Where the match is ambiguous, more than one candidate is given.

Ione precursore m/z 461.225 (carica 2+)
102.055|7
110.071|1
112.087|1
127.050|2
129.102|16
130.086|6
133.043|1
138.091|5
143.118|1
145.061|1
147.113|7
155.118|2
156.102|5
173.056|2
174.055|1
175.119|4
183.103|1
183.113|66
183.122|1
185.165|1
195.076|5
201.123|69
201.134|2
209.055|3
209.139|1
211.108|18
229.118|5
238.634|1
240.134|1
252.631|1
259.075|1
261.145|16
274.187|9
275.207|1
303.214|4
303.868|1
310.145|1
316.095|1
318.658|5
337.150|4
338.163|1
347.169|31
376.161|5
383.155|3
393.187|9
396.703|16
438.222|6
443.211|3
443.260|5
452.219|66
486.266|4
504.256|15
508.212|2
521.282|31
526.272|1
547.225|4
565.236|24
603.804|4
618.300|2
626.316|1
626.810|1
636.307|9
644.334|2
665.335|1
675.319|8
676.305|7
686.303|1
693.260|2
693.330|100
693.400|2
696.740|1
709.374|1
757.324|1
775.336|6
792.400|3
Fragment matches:
147.113: y1 +K
303.214: y2 +R
521.282: y3 +W[Dioxidation]
636.307: y4 +D
318.658: y4++
693.330: y5 +G
347.169: y5++
792.400: y6 +V
396.703: y6++
229.118: b2 +EV
775.336: b6
129.102: y1-H2O
130.086: y1-NH3
504.256: y3-NH3
618.300: y4-H2O
310.145: y4-NH3++
675.319: y5-H2O
676.305: y5-NH3
338.163: y5-H2O++
211.108: b2-H2O
383.155: b4-H2O
757.324: b6-H2O
102.055: a1
201.123: a2
452.219: prec-H2O++
145.061: GD-CO internal
173.056: GD internal
547.225: GDW[Dioxidation]R internal
112.087: Imm-R-NH3
Possible identities:
1. EVGDW[Dioxidation]RK (prob. 90%)
Elemental formula: C39H60N12O14
Calculated mass: 920.4352 Da
Explained intensity: 67%
Bond coverage: 6 of 6
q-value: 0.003
Measured neutral mass: 920.435 Da
Order not fixed by the main ion series: none

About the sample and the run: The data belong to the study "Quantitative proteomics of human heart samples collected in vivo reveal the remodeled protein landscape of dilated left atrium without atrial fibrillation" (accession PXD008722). This one is from Homo sapiens. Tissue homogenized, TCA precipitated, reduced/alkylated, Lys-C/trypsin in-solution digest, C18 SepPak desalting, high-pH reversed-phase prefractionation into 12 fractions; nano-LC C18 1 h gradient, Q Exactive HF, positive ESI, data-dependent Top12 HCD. Experimental condition: material: right atrium biopsy; clinical group: mitral valve regurgitation; fraction: 5. The digesting enzyme was trypsin. Note that fragmentation was by HCD.